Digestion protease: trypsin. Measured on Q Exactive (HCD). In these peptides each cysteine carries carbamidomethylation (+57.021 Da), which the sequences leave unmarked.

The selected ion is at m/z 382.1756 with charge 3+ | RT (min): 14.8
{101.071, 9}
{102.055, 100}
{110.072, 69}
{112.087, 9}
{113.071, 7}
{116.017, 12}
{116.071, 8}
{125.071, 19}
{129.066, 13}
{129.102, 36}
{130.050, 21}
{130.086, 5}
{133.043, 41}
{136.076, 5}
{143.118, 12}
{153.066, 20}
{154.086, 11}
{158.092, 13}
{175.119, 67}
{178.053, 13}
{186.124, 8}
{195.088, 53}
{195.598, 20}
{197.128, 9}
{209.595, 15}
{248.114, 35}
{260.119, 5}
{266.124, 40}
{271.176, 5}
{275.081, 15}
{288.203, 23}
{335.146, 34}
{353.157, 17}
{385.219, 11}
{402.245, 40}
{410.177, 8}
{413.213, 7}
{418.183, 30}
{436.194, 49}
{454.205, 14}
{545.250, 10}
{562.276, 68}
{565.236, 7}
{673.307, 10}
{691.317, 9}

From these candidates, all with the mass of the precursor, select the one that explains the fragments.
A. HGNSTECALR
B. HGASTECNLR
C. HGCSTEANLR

It's B: HGASTECNLR. Matched ions (b and y): 3 for A, 9 for B and 4 for C.

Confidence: confident
Fragment annotation: 102.055 = imm E | 110.072 = imm H | 562.276 = y4 | 175.119 = y1 | 195.088 = b2 | 436.194 = b5-H2O | 133.043 = imm C(cam) | 402.245 = y3 | 266.124 = b3 | 248.114 = b3-H2O | 335.146 = b4-H2O | 288.203 = y2 | 353.157 = b4 | 275.081 = internal-CN | 454.205 = b5 | 129.066 = internal-GA | 158.092 = y1-NH3 | 385.219 = y3-NH3 | 673.307 = y5-H2O | 545.250 = y4-NH3 | 112.087 = imm R-NH3 | 691.317 = y5 | 101.071 = internal-GA-CO | 565.236 = b6-H2O | 271.176 = y2-NH3